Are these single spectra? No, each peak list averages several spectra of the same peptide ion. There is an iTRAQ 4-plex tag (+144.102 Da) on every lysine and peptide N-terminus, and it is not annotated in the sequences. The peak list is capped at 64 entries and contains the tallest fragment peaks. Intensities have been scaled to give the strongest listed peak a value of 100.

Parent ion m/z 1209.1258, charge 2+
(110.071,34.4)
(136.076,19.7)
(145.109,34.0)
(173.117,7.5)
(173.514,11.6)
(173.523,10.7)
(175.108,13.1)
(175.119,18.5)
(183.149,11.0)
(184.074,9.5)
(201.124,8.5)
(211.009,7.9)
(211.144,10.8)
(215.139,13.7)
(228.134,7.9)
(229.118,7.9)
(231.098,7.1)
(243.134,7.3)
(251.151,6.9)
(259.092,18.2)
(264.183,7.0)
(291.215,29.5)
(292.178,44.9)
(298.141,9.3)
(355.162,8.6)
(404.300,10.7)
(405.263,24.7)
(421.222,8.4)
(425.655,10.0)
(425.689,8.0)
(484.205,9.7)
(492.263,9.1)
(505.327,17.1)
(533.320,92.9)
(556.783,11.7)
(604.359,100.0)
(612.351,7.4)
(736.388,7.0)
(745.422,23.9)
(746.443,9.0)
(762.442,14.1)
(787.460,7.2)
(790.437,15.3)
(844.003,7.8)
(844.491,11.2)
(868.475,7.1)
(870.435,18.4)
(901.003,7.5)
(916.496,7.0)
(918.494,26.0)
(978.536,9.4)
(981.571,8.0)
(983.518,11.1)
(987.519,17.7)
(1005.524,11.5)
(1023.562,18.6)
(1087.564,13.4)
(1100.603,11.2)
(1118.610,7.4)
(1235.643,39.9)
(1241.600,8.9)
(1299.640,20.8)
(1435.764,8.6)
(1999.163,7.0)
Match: FIQAWQSLPDFGISYVM[Oxidation]VR 99%
Modifications: oxidation on M17
Theoretical neutral mass: 2416.2371 Da
Explained intensity: 58%
Order not fixed by the main ion series: P9-D10, F11-V16, M17-V18
What each peak is: 136.076 = immonium Y | 145.109 = tag ion | 175.119 = y1 | 183.149 = int. LP-CO | 201.124 = int. SL | 211.144 = int. LP | 264.183 = a1 | 292.178 = b1 | 405.263 = b2 | 421.222 = y3 | 505.327 = a3 | 533.320 = b3 | 604.359 = b4 | 762.442 = a5 | 790.437 = b5 | 918.494 = b6 | 987.519 = b7-H2O | 1005.524 = b7 | 1023.562 = y9-CH4SO | 1087.564 = y9 | 1100.603 = b8-H2O | 1118.610 = b8 | 1235.643 = y11-CH4SO | 1299.640 = y11 | 1435.764 = y13-CH4SO

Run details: Material from Plasmodium falciparum was analysed. Frag. method: HCD.